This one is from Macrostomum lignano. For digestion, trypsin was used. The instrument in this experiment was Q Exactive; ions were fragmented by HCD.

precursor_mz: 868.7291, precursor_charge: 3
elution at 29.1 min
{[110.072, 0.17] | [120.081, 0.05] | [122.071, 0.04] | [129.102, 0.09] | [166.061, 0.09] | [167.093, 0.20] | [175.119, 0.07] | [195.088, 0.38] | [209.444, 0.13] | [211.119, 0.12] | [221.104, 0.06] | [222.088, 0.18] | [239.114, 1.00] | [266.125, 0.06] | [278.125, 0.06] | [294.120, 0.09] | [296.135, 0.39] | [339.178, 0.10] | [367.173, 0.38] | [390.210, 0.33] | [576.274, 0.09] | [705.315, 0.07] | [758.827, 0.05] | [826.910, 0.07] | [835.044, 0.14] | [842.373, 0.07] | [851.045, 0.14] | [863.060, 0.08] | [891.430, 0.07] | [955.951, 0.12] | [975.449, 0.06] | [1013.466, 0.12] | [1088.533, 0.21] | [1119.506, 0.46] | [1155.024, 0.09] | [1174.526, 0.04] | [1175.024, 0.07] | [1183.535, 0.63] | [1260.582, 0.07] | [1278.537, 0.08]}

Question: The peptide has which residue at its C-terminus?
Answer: R, arginine.

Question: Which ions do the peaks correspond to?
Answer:
175.119  y1
390.210  y4
576.274  y6
705.315  y7
975.449  y10
1088.533  y11
1260.582  y13
826.910  y16++
891.430  y17++
955.951  y18++
1013.466  y19++
1119.506  y21++
1155.024  y22++
1183.535  y23++
835.044  y24+++
239.114  b2
296.135  b3
367.173  b4
758.827  b14++
1174.526  y23-H2O++
1175.024  y23-NH3++
221.104  b2-H2O
278.125  b3-H2O
211.119  a2
339.178  a4
863.060  parent-NH3+++
167.093  HG-CO internal
195.088  HG internal
266.125  HGA internal
110.072  imm H

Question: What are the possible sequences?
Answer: THGAPDDEERHVGDLGNVEADASGR
Confidence in the match: confident, 99%
Could also be: none